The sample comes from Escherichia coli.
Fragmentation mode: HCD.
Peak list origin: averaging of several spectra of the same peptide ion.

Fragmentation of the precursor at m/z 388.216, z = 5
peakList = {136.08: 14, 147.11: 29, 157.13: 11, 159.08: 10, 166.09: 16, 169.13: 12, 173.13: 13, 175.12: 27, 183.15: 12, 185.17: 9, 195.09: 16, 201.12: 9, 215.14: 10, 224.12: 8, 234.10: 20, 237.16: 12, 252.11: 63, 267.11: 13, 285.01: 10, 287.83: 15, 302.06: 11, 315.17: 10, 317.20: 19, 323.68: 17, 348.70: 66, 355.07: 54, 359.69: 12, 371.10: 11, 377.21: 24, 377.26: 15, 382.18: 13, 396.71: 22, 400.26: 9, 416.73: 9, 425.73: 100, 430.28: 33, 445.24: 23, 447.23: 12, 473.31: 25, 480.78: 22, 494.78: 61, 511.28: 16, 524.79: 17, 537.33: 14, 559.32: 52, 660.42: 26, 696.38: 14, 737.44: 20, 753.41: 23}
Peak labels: y1 175.12, internal GH 195.09, a3 224.12, b3-H2O 234.10, b3 252.11, internal HE 267.11, y3 317.20, y6++ 348.70, y7++ 377.21, b8++ 396.71, y8-H2O++ 416.73, y8++ 425.73, y4 430.28, b9++ 445.24, b10++ 494.78, y5 559.32, y6 696.38, y7 753.41
Shortlist: {"GGHPFAKPPVVPGHEIAAR": 0.99}
Elemental formula: C89H137N27O22
Calculated mass: 1936.0431 Da
Order not shown by the fragments: G1-H3, P4-P8